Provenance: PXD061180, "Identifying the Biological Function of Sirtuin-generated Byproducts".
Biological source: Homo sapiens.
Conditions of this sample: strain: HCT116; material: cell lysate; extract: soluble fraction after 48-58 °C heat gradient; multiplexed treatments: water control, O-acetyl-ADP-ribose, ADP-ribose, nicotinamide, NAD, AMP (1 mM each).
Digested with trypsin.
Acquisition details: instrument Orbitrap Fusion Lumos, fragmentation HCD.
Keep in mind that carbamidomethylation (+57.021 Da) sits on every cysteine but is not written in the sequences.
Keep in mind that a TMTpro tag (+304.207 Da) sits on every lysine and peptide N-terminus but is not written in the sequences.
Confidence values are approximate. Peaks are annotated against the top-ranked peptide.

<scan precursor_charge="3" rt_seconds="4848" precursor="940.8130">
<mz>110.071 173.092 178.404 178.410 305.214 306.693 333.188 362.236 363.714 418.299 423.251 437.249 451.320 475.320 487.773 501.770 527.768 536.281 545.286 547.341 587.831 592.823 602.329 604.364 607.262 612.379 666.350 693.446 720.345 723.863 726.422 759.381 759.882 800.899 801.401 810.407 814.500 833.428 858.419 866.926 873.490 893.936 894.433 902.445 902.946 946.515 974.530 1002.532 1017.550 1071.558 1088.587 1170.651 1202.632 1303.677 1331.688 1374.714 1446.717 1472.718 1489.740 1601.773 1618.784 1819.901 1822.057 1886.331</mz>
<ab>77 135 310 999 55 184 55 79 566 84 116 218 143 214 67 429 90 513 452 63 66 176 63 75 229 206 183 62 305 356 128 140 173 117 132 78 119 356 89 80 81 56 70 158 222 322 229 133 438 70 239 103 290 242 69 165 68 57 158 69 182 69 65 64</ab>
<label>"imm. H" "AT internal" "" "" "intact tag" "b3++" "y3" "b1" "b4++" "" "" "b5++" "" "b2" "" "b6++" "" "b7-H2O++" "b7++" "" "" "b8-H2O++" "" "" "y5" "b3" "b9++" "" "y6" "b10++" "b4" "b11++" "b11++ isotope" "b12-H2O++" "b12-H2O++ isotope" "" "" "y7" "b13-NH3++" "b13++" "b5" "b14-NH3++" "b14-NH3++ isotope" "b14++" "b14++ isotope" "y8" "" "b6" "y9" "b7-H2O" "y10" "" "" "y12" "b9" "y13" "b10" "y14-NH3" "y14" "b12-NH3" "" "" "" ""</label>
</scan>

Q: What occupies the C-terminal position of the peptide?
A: Arginine [R].

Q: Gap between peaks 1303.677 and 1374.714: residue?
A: Here the gap is 71.037, a match for alanine (A) with its residue mass of 71.037.

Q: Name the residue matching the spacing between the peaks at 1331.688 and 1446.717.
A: Observed difference: 115.029. Matching residue: aspartate (D). Residue mass: 115.027.

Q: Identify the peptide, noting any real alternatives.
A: GIHNFESIEDATNAALLLCNTGR [almost certain]

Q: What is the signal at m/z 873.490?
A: m/z 873.490 is due to b5, that is, the first 5 residues (GIHNF), charge 1+.